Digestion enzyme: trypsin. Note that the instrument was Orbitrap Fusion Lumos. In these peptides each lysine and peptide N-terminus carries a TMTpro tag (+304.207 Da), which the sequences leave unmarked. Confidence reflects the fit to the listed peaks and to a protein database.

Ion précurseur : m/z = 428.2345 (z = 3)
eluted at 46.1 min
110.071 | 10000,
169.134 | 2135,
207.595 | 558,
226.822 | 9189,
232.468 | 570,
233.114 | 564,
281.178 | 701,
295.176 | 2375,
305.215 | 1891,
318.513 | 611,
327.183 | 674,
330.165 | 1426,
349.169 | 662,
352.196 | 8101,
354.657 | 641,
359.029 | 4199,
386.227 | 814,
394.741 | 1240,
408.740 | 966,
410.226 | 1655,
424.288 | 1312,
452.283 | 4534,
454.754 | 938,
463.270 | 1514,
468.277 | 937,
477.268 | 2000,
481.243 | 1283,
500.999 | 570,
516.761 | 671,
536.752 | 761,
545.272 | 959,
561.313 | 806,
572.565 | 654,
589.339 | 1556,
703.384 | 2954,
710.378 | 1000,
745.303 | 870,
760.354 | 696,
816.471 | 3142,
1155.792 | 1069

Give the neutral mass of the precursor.
Mass (neutral) 1281.682 Da, computed as (m/z − 1.00728) × 3.

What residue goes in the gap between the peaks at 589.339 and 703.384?
The interval measures 114.045 and matches asparagine (N), residue mass 114.043.

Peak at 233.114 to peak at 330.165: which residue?
Between the peaks lies a gap of 97.051, matching proline (P), for which the residue mass is 97.053.

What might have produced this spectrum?
* FHNIHPVD - 98%

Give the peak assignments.
imm. H	110.07
b3++	352.20
b1	452.28
b4	816.47
b3	703.38
b2++	295.18
b5++	477.27
whole tag	305.22
b2	589.34
y3	330.17
a1	424.29
b4++	408.74
y2	233.11

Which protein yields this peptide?
Amino acid ABC transporter, periplasmic amino acid-binding (Bd2089, Q6MLC3), residues 249 to 256.

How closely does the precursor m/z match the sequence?
Since the calculated m/z is 428.2336, the error works out to +2.0 ppm.